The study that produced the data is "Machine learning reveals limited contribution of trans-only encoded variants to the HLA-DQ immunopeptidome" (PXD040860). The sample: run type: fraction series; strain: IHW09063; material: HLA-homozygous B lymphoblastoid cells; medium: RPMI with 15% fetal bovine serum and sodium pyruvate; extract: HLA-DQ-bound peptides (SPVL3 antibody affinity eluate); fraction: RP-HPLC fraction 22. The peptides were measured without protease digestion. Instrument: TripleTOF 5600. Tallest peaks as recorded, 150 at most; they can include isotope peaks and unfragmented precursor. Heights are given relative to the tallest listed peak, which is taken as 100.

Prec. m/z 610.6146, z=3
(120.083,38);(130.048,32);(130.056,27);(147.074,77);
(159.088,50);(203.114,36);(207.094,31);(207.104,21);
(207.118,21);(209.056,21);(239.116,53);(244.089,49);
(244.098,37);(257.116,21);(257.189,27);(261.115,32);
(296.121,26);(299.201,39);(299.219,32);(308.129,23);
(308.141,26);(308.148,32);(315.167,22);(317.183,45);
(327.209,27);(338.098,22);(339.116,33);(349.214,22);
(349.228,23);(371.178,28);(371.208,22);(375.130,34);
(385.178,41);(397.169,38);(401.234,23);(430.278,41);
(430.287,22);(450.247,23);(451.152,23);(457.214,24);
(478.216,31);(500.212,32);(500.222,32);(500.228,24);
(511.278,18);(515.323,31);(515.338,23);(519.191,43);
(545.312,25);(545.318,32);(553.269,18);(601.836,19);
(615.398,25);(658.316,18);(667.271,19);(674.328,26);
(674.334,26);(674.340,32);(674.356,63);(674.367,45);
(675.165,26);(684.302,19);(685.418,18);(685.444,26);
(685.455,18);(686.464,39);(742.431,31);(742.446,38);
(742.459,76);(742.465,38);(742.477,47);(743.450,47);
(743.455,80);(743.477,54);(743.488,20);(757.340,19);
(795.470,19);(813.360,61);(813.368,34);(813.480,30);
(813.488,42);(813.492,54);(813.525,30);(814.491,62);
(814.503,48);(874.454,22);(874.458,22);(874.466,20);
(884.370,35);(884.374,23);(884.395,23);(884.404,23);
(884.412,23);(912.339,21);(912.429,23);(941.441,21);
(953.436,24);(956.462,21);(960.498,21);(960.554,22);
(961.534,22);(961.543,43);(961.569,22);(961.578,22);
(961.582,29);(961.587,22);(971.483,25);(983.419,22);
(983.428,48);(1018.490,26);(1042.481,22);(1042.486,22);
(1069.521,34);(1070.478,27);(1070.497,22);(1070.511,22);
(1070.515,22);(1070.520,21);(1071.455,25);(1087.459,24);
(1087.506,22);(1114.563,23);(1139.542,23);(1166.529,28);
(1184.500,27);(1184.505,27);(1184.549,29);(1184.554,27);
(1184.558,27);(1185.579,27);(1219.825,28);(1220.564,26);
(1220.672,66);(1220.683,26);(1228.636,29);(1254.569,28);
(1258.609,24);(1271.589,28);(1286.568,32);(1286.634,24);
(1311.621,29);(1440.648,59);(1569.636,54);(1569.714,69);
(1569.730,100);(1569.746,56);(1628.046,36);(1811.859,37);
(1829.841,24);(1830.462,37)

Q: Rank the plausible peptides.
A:
  WPSEPSEAVRDWENQ: 99%

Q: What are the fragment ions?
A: [(147.074, "y1"), (261.115, "y2"), (371.178, "b3"), (500.212, "b4"), (684.302, "b6"), (813.360, "b7"), (884.370, "b8"), (983.428, "b9"), (1139.542, "b10"), (1254.569, "b11"), (1440.648, "b12"), (1569.714, "b13"), (130.048, "y1-NH3"), (244.089, "y2-NH3"), (500.228, "y8-H2O^2"), (159.088, "a1")]

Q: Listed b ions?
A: b3, b4, b6, b7, b8, b9, b10, b11, b12 and b13.

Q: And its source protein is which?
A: Dystroglycan 1 (DAG1, Q14118), residues 31 to 45.

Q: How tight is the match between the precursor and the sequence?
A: The expected m/z is 610.6078, making the error +11.1 ppm.

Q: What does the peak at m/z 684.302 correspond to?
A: The ion b6 gives the peak at m/z 684.302; it corresponds to the first 6 residues (WPSEPS), charge 1+.